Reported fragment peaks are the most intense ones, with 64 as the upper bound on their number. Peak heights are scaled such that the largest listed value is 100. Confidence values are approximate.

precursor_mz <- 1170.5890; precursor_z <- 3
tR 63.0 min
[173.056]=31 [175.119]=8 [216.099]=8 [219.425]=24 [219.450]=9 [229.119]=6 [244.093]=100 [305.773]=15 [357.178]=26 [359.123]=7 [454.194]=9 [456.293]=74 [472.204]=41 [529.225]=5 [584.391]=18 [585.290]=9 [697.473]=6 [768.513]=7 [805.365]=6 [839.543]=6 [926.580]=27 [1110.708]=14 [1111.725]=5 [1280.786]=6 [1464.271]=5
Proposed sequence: DGAIDLGYDLLM[+15.9949]TMAGM[+15.9949]SGGPMGLAISAALKPALR
Certainty: 15%
Alternatives: DGAIDLGYDLLM[+15.9949]TM[+15.9949]AGMSGGPMGLAISAALKPALR - 15%; DGAIDLGYDLLMTM[+15.9949]AGM[+15.9949]SGGPMGLAISAALKPALR - 15%; DGAIDLGYDLLM[+15.9949]TMAGMSGGPM[+15.9949]GLAISAALKPALR - 15%; none of these - 40%
The peaks do not settle the modification site.
Neutral mass: 3508.745 Da
Fragment ions, assuming the first: 173.056: b2, 175.119: y1, 216.099: a3, 229.119: internal-ID, 244.093: b3, 357.178: b4, 454.194: b5-18, 456.293: y4, 472.204: b5, 584.391: y5, 585.290: b6, 697.473: y6, 768.513: y7, 805.365: b8, 839.543: y8, 926.580: y9, 1110.708: y11

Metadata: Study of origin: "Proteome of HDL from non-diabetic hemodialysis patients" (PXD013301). Species of origin: Homo sapiens. Conditions of this sample: material: HDL from plasma; clinical group: hemodialysis, non-diabetic. Protein digestion was performed with trypsin. MS instrument: Q Exactive.